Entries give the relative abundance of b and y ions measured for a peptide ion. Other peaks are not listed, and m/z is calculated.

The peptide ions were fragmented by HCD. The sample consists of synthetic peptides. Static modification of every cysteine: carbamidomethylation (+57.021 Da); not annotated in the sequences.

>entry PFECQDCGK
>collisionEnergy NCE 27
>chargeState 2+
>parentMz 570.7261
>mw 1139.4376
m/z        Height     label
147.113    50         y1
204.134    100        y2
245.128    470        b2
364.165    320        y3
374.171    220        b3
384.144    10         y6^2
448.665    20         y7^2
479.192    110        y4
522.200    130        y8^2
534.202    50         b4
607.250    90         y5
662.260    30         b5
767.281    430        y6
777.287    170        b6
896.324    1000       y7
937.318    30         b7
994.339    20         b8
1043.392   650        y8

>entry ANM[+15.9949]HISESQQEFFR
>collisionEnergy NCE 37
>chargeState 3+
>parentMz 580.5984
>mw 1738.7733
m/z        Height     label
175.119    590        y1
186.087    120        b2
235.132    20         y3^2
292.136    10         b5^2
322.187    460        y2
333.123    110        b3
335.652    30         b6^2
400.174    70         b7^2
443.690    60         b8^2
469.256    920        y3
470.182    430        b4
507.719    20         b9^2
583.266    410        b5
598.298    1000       y4
670.298    170        b6
726.357    940        y5
783.338    10         b13^2
799.340    190        b7
854.416    100        y6
886.372    60         b8
941.448    90         y7
1014.431   30         b9
1070.490   20         y8
1157.522   50         y9
1270.606   20         y10

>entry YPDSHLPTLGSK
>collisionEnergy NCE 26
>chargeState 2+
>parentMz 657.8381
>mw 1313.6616
m/z        Height     label
147.113    70         y1
234.145    60         y2
261.123    70         b2
291.166    150        y3
376.150    90         b3
404.250    50         y4
426.751    30         y8^2
463.182    70         b4
470.267    130        y9^2
505.298    20         y5
527.780    220        y10^2
576.306    1000       y11^2
584.785    10         b11^2
600.241    130        b5
602.351    570        y6
713.325    280        b6
715.435    190        y7
852.494    120        y8
911.426    10         b8
939.526    120        y9
1024.510   50         b9
1054.553   190        y10
1081.531   30         b10
1151.605   40         y11
1168.563   40         b11

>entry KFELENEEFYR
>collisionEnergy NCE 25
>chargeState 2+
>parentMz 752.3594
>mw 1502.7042
m/z        Height     label
175.119    327        y1
276.171    592        b2
338.182    184        y2
405.213    510        b3
485.251    347        y3
518.297    347        b4
550.256    41         y8^2
614.293    327        y4
647.340    306        b5
688.312    224        y10^2
761.383    41         b6
857.379    775        y6
890.425    122        b7
986.421    796        y7
1019.468   122        b8
1099.505   775        y8
1166.536   82         b9
1228.548   1000       y9
1329.600   61         b10
1375.616   755        y10

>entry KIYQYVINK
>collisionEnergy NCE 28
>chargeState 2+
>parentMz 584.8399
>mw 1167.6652
m/z        Height     label
147.113    179        y1
242.186    116        b2
261.156    400        y2
374.240    210        y3
398.224    32         b6^2
405.250    53         b3
464.250    11         y7^2
473.308    84         y4
533.308    63         b4
636.372    221        y5
696.372    105        b5
764.430    168        y6
795.440    295        b6
908.524    284        b7
927.493    1000       y7
1022.567   95         b8
1040.578   410        y8